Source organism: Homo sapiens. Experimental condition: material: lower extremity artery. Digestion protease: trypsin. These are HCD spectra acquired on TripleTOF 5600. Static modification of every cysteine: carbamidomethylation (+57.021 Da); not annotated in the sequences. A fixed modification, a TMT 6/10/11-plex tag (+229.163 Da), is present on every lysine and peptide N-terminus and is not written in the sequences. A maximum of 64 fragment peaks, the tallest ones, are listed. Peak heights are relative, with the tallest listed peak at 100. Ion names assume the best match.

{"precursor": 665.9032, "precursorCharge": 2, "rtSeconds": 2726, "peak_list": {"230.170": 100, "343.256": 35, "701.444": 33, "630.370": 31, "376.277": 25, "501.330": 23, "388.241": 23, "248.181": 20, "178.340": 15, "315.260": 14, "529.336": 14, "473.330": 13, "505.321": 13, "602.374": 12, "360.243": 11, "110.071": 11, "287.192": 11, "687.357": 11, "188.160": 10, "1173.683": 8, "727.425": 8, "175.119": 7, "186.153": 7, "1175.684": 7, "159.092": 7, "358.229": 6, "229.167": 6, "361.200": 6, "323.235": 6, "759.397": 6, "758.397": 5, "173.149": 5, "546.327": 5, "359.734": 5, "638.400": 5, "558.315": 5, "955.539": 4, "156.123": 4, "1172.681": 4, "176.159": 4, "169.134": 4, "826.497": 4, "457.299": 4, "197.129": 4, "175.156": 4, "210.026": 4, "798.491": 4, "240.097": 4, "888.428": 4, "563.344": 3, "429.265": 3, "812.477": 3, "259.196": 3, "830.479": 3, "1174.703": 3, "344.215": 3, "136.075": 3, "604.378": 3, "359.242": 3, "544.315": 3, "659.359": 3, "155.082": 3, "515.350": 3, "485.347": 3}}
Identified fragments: 230.170 cleaved tag; 701.444 y4; 630.370 b4; 376.277 y1; 501.330 b3; 388.241 b2; 473.330 a3; 505.321 y2; 602.374 a4; 360.243 a2; 287.192 b1; 727.425 b5; 955.539 b7; 826.497 b6; 812.477 y5-H2O; 259.196 a1; 830.479 y5; 604.378 y3
Shortlist:
1) GTLEPVEK	confident
Mods: only the fixed ones
Theoretical neutral mass: 1329.7910 Da
Matched intensity: 52%
Backbone bonds with an ion: 7 of 7
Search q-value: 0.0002
Measured neutral mass: 1329.792 Da
Order not shown by the fragments: none